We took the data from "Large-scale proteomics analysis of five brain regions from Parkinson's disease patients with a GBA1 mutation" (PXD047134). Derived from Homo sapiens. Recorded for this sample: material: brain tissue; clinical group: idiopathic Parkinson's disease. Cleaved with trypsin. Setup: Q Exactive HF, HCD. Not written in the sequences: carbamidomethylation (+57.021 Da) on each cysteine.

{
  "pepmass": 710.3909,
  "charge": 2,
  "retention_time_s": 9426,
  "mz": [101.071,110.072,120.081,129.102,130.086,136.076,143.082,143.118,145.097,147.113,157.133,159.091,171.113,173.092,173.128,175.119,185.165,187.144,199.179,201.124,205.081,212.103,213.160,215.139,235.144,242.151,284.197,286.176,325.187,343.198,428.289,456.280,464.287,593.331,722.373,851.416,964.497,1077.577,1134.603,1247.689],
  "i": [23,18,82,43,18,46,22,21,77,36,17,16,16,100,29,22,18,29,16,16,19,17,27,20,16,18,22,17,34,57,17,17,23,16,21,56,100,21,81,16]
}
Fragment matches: y1 (147.113) | y4 (464.287) | y5 (593.331) | y6 (722.373) | y7 (851.416) | y8 (964.497) | y9 (1077.577) | y10 (1134.603) | y11 (1247.689) | b2 (173.092) | b3 (286.176) | b4 (343.198) | b5 (456.280) | y1-H2O (129.102) | y1-NH3 (130.086) | b4-H2O (325.187) | a2 (145.097) | a5 (428.289) | internal-LG-CO (143.118) | internal-LG (171.113) | internal-ALG (242.151) | internal-LGI (284.197) | imm(F) (120.081)
Peptide candidates:
1) TALGIIEEEGFLK 99%
Modifications: none | Formula: C65H106N14O21 | Backbone bonds with an ion: 9 of 12 | From protein: Mitochondrial uncoupling protein 4 (SLC25A27, O95847) | Residues: 74-86 | Species: Homo sapiens | Order taken from the database: T1-A2, G10-L12